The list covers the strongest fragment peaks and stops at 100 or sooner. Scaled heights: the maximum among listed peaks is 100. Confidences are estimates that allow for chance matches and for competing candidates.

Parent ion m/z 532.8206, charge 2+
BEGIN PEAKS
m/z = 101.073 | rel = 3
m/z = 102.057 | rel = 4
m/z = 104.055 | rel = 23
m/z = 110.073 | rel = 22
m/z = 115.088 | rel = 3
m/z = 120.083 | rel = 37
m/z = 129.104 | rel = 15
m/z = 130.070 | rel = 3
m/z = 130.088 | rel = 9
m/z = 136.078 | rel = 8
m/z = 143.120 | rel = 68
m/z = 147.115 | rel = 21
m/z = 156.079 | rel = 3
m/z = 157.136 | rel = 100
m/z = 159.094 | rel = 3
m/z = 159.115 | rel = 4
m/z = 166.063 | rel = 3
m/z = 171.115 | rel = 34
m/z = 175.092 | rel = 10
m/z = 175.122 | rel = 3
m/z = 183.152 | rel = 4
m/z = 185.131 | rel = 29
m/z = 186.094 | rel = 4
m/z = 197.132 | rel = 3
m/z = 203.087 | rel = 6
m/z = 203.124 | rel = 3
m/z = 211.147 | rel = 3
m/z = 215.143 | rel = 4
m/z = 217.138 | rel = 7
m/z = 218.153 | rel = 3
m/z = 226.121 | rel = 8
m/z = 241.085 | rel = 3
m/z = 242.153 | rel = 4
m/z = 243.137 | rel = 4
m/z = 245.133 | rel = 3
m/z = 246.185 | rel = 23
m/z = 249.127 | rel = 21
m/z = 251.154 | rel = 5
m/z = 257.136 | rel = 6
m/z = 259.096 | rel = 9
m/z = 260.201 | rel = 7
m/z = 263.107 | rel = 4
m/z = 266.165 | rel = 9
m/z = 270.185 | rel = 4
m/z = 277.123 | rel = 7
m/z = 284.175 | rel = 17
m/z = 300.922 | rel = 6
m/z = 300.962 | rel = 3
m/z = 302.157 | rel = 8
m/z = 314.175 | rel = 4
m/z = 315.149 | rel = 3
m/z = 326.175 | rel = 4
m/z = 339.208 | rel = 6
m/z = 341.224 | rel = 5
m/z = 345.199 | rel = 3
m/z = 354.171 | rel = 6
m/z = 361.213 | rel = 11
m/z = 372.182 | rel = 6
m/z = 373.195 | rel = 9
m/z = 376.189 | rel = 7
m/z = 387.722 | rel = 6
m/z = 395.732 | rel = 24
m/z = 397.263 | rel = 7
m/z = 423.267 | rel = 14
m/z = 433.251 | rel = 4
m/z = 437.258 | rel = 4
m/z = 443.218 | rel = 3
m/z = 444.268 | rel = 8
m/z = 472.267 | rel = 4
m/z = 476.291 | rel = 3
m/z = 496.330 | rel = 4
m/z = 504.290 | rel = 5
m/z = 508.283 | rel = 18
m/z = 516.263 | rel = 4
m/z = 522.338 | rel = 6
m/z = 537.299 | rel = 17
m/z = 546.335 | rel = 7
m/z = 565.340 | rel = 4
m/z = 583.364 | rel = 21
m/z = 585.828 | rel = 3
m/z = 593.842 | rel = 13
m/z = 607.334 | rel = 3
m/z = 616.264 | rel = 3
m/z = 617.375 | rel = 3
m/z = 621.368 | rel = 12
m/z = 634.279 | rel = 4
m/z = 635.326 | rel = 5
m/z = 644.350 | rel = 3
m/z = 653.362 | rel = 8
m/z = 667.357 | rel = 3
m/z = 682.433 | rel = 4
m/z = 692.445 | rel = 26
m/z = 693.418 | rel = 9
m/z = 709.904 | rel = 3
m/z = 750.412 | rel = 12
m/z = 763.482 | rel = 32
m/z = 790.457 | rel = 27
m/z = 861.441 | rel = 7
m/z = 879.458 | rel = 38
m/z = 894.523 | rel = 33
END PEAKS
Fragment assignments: [(147.115, "y1"), (260.201, "y2"), (423.267, "y3"), (522.338, "y4"), (692.445, "y6"), (763.482, "y7"), (894.523, "y8"), (171.115, "b2"), (302.157, "b3"), (373.195, "b4"), (129.104, "y1-H2O"), (130.088, "y1-NH3"), (143.120, "a2"), (345.199, "a4"), (242.153, "AGL internal"), (270.185, "GLV internal"), (341.224, "AGLV internal"), (433.251, "GLVY internal"), (104.055, "imm M"), (136.078, "imm Y")]
Possible peptides:
1) AVMAGLVYIK, near certain, 99%
Modifications: none; Molecular formula: C50H85N11O12S; Monoisotopic mass: 1063.6100 Da; Share of listed intensity explained: 31%; Cleavages seen: 7 of 9; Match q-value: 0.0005; Order not fixed by the main ion series: A1-V2, G5-L6
Probably mixed in: AIEEIFDVK [z=2] - b2 185.131, y2 246.185, b3 314.175, y3 361.213, b4 443.218, y4 508.283, y5 621.368, y6 750.412, y7 879.458

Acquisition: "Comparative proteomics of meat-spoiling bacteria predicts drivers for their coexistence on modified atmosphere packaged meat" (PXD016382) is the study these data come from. Recorded for this sample: material: bacterial cells; medium: meat simulation medium; time: exponential growth phase. Digest: trypsin. Instrument: Q Exactive HF-X; fragmentation: HCD.